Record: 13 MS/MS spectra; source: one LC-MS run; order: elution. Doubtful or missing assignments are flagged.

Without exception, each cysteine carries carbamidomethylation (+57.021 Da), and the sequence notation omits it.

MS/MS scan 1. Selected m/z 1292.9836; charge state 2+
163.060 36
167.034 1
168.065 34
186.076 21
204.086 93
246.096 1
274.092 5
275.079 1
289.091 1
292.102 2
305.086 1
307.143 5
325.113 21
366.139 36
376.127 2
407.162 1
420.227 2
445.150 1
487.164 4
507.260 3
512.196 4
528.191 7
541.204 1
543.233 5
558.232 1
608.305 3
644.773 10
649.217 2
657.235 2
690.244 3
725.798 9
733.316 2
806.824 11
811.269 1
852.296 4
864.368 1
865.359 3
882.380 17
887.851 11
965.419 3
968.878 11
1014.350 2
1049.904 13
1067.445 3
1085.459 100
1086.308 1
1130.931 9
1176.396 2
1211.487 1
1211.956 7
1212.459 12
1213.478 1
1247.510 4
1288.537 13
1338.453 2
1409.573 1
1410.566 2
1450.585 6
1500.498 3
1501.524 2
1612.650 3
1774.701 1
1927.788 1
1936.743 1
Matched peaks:
307.14  y2+ +CK
420.23  y3+ +L
507.26  y4+ +S
608.31  y5+ +T
275.08  b2+ +CN
376.13  b3+ +T
445.15  b4-H2O+
558.23  b5-H2O+
168.07  HexNAc-2H2O
186.08  HexNAc-H2O
204.09  HexNAc
366.14  HexHexNAc
528.19  Hex2HexNAc
543.23  Y1++
644.77  Y2++
725.80  Y3++
806.82  Y4++
882.38  Y0+
887.85  Y5++
1085.46  Y1+
1288.54  Y2+
1450.59  Y3+
1612.65  Y4+
1774.70  Y5+
Best match: CNTSLCK carrying about 1703 Da of N-glycan of unsettled composition - 90%
Measured neutral mass: 2583.953 Da

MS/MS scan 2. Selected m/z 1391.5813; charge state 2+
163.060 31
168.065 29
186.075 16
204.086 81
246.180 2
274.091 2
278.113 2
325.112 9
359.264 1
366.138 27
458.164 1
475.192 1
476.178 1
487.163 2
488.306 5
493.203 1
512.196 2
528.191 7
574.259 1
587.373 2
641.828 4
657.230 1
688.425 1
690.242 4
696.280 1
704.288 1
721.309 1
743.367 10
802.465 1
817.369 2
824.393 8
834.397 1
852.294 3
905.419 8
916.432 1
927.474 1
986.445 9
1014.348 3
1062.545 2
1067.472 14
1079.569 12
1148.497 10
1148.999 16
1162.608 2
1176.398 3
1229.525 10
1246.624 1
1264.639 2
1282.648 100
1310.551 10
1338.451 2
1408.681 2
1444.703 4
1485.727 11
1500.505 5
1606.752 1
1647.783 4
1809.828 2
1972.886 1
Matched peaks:
246.18  y2+ +VK
359.26  y3+ +I
488.31  y4+ +E
587.37  y5+ +V
688.43  y6+ +T
802.47  y7+ +N
278.11  b2+ +YN
493.20  b4+ +NT
721.31  b6+ +VE
834.40  b7+ +I
475.19  b4-H2O+
476.18  b4-NH3+
574.26  b5-H2O+
704.29  b6-NH3+
817.37  b7-NH3+
916.43  b8-NH3+
168.07  HexNAc-2H2O
186.08  HexNAc-H2O
204.09  HexNAc
366.14  HexHexNAc
528.19  Hex2HexNAc
641.83  Y1++
743.37  Y2++
824.39  Y3++
905.42  Y4++
986.45  Y5++
1079.57  Y0+
1282.65  Y1+
1485.73  Y2+
1647.78  Y3+
1809.83  Y4+
Best match: YNNTVEIVK, glycosylated (about 1703 Da of glycan, composition uncertain) - 90%
Measured neutral mass: 2781.148 Da

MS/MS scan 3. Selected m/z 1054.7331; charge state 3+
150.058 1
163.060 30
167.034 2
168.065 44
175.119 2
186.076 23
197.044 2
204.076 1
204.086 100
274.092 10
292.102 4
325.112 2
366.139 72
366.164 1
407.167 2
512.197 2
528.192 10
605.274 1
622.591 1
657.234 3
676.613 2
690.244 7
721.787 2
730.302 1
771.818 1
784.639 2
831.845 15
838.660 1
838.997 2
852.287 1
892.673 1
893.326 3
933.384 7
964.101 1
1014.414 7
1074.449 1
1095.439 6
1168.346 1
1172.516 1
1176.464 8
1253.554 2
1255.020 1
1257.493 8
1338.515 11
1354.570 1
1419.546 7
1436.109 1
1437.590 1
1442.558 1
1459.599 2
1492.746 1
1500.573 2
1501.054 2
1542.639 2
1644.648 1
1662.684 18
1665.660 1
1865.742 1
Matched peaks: no assignments
Best match: none found
Measured neutral mass: 3161.177 Da

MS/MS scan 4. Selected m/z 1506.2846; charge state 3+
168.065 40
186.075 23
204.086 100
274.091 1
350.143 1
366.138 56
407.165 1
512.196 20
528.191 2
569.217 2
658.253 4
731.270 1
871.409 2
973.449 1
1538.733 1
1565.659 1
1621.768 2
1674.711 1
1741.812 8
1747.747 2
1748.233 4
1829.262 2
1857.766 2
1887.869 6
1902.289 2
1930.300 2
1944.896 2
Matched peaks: no assignments
Best match: unassigned
Measured neutral mass: 4515.832 Da

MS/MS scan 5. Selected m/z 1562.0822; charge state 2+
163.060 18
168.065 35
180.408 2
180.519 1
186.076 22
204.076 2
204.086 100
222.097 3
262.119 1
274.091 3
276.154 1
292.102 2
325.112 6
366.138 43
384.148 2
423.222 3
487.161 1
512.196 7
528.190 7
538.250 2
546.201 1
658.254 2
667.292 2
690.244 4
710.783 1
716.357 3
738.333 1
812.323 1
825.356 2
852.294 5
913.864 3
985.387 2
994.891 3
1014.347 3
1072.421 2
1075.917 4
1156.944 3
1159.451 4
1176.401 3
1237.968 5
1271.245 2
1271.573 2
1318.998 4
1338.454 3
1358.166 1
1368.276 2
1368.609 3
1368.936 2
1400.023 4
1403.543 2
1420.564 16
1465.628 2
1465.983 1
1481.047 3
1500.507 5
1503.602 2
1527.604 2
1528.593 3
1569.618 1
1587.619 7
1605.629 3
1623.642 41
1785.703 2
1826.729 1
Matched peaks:
276.15  y2+ +EK
423.22  y3+ +F
538.25  y4+ +D
667.29  y5+ +E
738.33  y6+ +A
825.36  y7+ +S
985.39  y8+ +C
1072.42  y9+ +S
1159.45  y10+ +S
262.12  b2+ +NF
168.07  HexNAc-2H2O
186.08  HexNAc-H2O
204.09  HexNAc
366.14  HexHexNAc
528.19  Hex2HexNAc
710.78  Y0++
812.32  Y1++
913.86  Y2++
994.89  Y3++
1075.92  Y4++
1156.94  Y5++
1420.56  Y0+
1623.64  Y1+
1826.73  Y2+
Best match: NFSSCSAEDFEK plus an N-glycan near 1703 Da; its composition is open - 90%
Measured neutral mass: 3122.150 Da

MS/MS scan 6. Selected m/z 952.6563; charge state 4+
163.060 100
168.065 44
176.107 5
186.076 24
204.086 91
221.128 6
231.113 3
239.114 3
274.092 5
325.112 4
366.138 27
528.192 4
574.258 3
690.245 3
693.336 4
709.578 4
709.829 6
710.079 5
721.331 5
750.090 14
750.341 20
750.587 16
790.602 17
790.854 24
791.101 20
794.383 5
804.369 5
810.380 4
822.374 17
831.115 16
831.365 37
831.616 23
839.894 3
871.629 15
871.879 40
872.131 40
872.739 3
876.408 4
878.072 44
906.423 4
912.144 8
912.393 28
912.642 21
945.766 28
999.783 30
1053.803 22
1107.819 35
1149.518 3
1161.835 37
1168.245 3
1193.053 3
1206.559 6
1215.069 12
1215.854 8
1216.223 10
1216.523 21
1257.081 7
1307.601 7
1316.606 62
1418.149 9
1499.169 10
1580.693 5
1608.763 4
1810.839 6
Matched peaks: no assignments
Best match: unknown
Measured neutral mass: 3806.596 Da

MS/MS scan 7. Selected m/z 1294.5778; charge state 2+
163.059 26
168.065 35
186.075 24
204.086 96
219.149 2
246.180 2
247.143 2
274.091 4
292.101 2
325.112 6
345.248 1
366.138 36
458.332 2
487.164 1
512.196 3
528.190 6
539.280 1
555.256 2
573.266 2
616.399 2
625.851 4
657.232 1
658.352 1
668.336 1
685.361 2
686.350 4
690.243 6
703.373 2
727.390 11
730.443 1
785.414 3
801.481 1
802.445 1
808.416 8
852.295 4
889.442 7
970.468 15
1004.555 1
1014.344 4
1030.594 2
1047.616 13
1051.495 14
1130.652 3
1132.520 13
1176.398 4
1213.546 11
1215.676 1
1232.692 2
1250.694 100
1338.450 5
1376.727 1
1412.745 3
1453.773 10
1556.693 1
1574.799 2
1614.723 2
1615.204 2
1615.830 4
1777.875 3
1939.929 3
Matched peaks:
246.18  y2+ +VK
345.25  y3+ +V
458.33  y4+ +L
616.40  y6+ +GT
730.44  y7+ +N
801.48  y8+ +A
247.14  b2+ +VF
703.37  b7+
802.45  b8+ +V
573.27  b6-NH3+
685.36  b7-H2O+
686.35  b7-NH3+
785.41  b8-NH3+
219.15  a2+
168.07  HexNAc-2H2O
186.08  HexNAc-H2O
204.09  HexNAc
366.14  HexHexNAc
528.19  Hex2HexNAc
625.85  Y1++
727.39  Y2++
808.42  Y3++
889.44  Y4++
970.47  Y5++
1047.62  Y0+
1250.69  Y1+
1453.77  Y2+
1615.83  Y3+
1777.88  Y4+
1939.93  Y5+
Best match: VFANGTLVVK carrying about 1541 Da of N-glycan of unsettled composition - 90%
Measured neutral mass: 2587.141 Da

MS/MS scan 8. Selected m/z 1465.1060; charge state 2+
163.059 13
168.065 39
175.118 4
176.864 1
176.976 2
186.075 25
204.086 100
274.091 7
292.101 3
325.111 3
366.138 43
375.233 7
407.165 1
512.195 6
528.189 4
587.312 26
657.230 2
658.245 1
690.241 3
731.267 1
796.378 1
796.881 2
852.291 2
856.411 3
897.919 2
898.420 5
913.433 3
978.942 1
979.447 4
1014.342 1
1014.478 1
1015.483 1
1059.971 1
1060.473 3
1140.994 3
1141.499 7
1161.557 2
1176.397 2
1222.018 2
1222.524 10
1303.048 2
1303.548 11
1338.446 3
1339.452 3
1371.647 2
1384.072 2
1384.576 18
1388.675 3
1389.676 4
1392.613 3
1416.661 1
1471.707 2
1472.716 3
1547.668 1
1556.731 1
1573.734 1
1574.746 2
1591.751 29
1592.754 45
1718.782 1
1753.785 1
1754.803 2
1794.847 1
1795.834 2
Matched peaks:
175.12  y1+ +R
375.23  y3+ +SI
587.31  y5+ +PD
856.41  y8+ +PGD
913.43  y9+ +G
1014.48  y10+ +T
1161.56  y11+ +F
168.07  HexNAc-2H2O
186.08  HexNAc-H2O
204.09  HexNAc
366.14  HexHexNAc
528.19  Hex2HexNAc
796.38  Y1++
897.92  Y2++
978.94  Y3++
1059.97  Y4++
1140.99  Y5++
1388.68  Y0+
1591.75  Y1+
796.88  Y1++ iso1
1015.48  y10+ iso1
1060.47  Y4++ iso1
1141.50  Y5++ iso1
1389.68  Y0+ iso1
1592.75  Y1+ iso1
Best match: LNFTGPGDPDSIR with an N-glycan of about 1541 Da, composition not settled - 90%
Measured neutral mass: 2928.197 Da

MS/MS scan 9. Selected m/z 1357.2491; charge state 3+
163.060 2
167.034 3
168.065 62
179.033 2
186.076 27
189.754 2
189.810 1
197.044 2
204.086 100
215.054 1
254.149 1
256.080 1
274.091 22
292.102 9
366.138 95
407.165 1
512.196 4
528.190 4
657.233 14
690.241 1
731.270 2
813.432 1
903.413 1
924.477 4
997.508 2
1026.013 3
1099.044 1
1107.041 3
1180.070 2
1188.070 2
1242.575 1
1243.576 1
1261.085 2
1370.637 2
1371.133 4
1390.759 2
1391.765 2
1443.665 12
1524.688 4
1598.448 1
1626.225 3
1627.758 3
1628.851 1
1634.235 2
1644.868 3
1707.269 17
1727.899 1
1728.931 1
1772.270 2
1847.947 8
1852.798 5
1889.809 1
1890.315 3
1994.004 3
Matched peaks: no assignments
Best match: not identified
Measured neutral mass: 4068.725 Da

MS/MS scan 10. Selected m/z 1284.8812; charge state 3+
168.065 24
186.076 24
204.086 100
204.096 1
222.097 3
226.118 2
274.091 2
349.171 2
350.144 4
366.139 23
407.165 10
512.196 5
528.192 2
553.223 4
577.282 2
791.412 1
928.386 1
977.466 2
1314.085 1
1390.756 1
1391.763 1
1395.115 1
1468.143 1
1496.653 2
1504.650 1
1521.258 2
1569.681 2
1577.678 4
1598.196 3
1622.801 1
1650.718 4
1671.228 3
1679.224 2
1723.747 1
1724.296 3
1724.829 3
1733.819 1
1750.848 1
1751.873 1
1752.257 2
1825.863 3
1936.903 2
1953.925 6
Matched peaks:
349.17  y3+ +SDK
577.28  y5+ +EV
791.41  y7+ +TI
1622.80  y14+
553.22  b5-NH3+
168.07  HexNAc-2H2O
186.08  HexNAc-H2O
204.09  HexNAc
366.14  HexHexNAc
512.20  HexHexNAcFuc
528.19  Hex2HexNAc
977.47  Y1++
1750.85  Y0+
1953.93  Y1+
226.12  internal PQ
Best match: QDTPQYNLTIEVSDK carrying about 2102 Da of N-glycan of unsettled composition - 90%
Measured neutral mass: 3851.622 Da

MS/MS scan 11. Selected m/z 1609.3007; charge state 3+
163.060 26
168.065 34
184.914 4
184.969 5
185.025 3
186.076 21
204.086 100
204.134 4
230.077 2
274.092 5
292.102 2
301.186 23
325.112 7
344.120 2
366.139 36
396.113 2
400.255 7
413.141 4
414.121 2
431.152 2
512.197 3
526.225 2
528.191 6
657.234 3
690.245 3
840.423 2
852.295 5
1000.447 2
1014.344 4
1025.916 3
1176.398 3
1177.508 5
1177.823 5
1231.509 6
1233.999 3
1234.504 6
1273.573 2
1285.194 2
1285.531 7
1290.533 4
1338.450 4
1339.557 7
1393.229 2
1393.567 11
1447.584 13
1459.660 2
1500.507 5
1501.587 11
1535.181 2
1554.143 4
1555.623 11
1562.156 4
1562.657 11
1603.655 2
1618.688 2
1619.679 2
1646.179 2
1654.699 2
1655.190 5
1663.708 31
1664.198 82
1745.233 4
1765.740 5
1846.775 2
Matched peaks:
204.13  y2+ +GK
301.19  y3+ +P
400.26  y4+ +V
840.42  y8+
1000.45  y9+ +C
1273.57  y11+ +CL
1618.69  y14+ +CGQ
1234.00  y22++
1290.53  y23++ +I
230.08  b2+ +DN
344.12  b3+ +N
431.15  b4+ +S
413.14  b4-H2O+
414.12  b4-NH3+
526.23  b5-H2O+
168.07  HexNAc-2H2O
186.08  HexNAc-H2O
204.09  HexNAc
366.14  HexHexNAc
528.19  Hex2HexNAc
1285.19  Y4+++
1562.16  Y0++
1663.71  Y1++
1234.50  y22++ iso1
1285.53  Y4+++ iso1
1562.66  Y0++ iso1
1619.68  y14+ iso1
1664.20  Y1++ iso1
Best match: DNNSIICSGLGDCVCGQCLCHTSDVPGK plus an N-glycan near 1703 Da; its composition is open - 90%
Measured neutral mass: 4824.880 Da

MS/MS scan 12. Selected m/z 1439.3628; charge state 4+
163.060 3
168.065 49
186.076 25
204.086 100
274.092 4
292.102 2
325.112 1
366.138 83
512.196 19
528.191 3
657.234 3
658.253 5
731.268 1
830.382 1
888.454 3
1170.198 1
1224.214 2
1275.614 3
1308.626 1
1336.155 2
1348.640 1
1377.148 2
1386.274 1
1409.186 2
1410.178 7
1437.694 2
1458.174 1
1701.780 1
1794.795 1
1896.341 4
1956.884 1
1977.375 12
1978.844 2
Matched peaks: no assignments
Best match: no confident match
Measured neutral mass: 5753.422 Da

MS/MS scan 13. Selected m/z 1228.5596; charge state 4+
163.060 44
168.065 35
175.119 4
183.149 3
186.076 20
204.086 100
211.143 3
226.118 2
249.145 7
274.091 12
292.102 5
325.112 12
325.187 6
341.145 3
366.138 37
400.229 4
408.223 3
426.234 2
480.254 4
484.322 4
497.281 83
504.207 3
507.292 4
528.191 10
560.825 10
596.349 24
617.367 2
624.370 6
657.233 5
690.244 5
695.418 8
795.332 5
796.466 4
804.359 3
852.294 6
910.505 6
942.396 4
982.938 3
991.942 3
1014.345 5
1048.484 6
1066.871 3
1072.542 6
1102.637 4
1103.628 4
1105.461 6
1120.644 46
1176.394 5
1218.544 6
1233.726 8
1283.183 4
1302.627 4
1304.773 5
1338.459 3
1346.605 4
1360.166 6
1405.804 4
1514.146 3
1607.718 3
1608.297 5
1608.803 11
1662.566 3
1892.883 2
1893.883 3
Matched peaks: no assignments
Best match: no peptide assigned
Measured neutral mass: 4910.209 Da

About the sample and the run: Cleaved with trypsin. MS/MS fragmentation: HCD.